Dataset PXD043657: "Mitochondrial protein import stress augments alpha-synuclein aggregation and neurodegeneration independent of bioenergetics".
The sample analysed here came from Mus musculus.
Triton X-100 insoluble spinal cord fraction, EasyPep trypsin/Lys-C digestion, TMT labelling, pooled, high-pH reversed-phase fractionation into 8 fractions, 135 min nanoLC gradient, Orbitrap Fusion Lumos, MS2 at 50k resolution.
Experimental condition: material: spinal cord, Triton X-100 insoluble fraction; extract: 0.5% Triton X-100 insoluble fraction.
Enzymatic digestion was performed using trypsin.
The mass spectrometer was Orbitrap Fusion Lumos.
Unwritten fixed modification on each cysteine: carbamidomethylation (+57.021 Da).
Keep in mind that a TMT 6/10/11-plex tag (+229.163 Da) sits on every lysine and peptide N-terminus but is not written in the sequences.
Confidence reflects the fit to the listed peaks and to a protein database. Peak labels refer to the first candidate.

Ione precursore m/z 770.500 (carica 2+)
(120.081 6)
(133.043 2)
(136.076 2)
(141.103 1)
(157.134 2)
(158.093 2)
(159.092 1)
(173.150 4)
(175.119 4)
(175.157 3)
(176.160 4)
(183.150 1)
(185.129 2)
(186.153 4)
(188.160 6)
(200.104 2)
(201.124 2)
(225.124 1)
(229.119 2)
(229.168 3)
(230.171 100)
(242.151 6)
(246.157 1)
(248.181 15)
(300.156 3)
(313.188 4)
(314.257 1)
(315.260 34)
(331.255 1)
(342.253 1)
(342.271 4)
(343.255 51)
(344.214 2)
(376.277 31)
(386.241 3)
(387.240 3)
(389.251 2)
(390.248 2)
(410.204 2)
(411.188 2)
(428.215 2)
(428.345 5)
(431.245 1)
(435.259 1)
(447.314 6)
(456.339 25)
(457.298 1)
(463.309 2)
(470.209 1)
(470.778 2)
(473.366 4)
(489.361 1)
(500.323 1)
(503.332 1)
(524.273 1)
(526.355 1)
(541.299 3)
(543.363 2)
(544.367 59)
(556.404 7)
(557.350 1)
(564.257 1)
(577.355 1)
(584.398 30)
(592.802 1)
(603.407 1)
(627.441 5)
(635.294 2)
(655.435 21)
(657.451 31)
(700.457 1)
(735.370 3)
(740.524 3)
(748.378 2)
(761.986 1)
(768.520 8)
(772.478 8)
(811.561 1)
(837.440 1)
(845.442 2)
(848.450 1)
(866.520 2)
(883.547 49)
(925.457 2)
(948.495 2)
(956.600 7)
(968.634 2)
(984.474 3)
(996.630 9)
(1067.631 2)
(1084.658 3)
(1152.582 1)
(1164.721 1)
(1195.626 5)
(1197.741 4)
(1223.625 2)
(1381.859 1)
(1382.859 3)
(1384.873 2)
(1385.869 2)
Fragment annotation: y1 +K at 376.277 | y2 +A at 447.314 | y3 +P at 544.367 | y4 +L at 657.451 | y5 +D at 772.478 | y7 +AL at 956.600 | y8 +Q at 1084.658 | y9 +L at 1197.741 | b1 +I at 343.255 | b2 +L at 456.339 | b3 +Q at 584.398 | b4 +A at 655.435 | b5 +L at 768.520 | b6 +D at 883.547 | b7 +L at 996.630 | b9 +PA at 1164.721 | y3-H2O at 526.355 | y8-NH3 at 1067.631 | b6-NH3 at 866.520 | a1 at 315.260 | a2 at 428.345 | a3 at 556.404 | a4 at 627.441 | a5 at 740.524 | a7 at 968.634 | precursor-NH3++ at 761.986 | AL-CO internal at 157.134 | AL internal at 185.129 | QA internal at 200.104 | LD-CO internal at 201.124 | LD internal at 229.119 | LQ internal at 242.151 | ALD internal at 300.156 | LQA internal at 313.188 | QALD internal at 428.215 | tag ion at 230.171
Candidate: ILQALDLPAK
Estimated probability: 99%
Elemental formula: C66[13C]8H128N14[15N]2O18
Share of listed intensity explained: 78%
Backbone bonds with an ion: 9 of 9
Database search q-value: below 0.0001
Precursor neutral mass: 1538.985 Da
Stretches of unproven order: none